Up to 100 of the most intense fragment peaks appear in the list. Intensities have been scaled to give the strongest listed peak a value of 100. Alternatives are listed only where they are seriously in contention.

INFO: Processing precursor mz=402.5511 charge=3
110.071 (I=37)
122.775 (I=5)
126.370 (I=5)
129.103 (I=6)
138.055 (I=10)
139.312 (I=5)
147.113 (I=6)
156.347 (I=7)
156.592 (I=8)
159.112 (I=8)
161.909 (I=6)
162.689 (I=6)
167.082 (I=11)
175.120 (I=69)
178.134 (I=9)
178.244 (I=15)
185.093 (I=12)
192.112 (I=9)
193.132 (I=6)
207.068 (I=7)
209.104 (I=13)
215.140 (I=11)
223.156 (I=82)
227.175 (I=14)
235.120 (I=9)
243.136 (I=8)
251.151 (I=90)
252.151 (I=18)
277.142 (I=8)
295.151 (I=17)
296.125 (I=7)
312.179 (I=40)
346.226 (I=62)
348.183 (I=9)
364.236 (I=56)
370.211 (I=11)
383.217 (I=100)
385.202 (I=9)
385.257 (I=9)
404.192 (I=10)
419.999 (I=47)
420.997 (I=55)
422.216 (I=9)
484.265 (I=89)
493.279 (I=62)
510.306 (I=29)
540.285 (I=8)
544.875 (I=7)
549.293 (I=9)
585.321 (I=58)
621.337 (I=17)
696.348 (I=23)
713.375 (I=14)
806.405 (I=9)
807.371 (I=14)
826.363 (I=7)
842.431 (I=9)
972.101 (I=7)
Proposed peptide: HILEQTTAHR (99%)
Modifications: none
Monoisotopic mass: 1204.6313 Da
Intensity explained: 64%
Bonds covered: 8 of 9
Protein's organism: Caenorhabditis elegans
Neutral mass: 1204.631 Da
Peak annotations:
  175.120 y1
  312.179 y2
  156.592 y2++
  383.217 y3
  192.112 y3++
  484.265 y4
  713.375 y6
  251.151 b2
  364.236 b3
  493.279 b4
  621.337 b5
  295.151 y2-NH3
  696.348 y6-NH3
  348.183 y6-H2O++
  346.226 b3-H2O
  806.405 b7-NH3
  223.156 a2
  209.104 internal AH
  215.140 internal LE-CO
  227.175 internal IL
  243.136 internal LE
  110.071 imm(H)

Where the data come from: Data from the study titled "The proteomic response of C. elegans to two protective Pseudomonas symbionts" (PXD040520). Species: Caenorhabditis elegans. Recorded for this sample: material: whole body; genotype: wild type; treatment: Escherichia coli OP50 (control); time: 12 h post L4 (young adult); medium: peptone-free medium plates. The peptides result from digestion with trypsin. Precursors were fragmented using HCD; instrument: Orbitrap Fusion Lumos.